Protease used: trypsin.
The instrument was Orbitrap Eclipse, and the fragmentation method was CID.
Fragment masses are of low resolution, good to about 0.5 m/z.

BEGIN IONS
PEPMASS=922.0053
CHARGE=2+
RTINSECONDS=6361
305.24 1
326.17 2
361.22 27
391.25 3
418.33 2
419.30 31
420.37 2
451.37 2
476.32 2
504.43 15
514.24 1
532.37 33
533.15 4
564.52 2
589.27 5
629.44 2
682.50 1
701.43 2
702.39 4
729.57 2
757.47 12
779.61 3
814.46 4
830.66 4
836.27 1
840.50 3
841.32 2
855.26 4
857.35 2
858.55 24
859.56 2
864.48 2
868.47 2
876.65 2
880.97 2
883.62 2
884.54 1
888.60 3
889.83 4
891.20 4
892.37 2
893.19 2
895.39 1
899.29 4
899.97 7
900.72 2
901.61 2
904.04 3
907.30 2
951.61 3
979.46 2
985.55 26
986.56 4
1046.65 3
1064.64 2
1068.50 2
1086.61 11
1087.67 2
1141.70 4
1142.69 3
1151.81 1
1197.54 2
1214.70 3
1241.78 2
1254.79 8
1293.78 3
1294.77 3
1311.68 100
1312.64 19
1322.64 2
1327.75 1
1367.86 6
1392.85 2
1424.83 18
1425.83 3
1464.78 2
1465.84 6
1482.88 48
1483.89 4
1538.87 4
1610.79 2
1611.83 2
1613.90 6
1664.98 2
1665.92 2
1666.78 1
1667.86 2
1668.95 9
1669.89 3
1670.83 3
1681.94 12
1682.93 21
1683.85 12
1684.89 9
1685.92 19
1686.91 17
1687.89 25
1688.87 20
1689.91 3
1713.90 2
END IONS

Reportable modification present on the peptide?
Yes. Reportable: a TMTpro tag on the N-terminus.

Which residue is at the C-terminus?
It is arginine (R).

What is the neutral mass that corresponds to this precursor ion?
Applying (m/z − 1.00728) × 2 yields 1841.996 Da.

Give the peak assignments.
y3+	361.22
y4+	476.32
y5+	589.27
y6+	702.39
y7+	888.60
y8+	985.55
y9+	1086.61
y10+	1214.70
y11+	1311.68
y12+	1424.83
b1+	419.30
b2+	532.37
b4+	757.47
b5+	858.55
b7+	1141.70
b8+	1254.79
b9+	1367.86
b10+	1482.88
b12+	1668.95
y11-H2O+	1293.78
b5-H2O+	840.50
b10-NH3+	1465.84
a1+	391.25
a2+	504.43
a5+	830.66
b1+ M+1	420.37
b5-H2O+ M+1	841.32
b5+ M+1	859.56
y8+ M+1	986.56
y9+ M+1	1087.67
b7+ M+1	1142.69
y11+ M+1	1312.64
y12+ M+1	1425.83
b10+ M+1	1483.89
b12+ M+1	1669.89

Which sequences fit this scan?
(+304.21)-NLPQTPWIIDGER, 0.99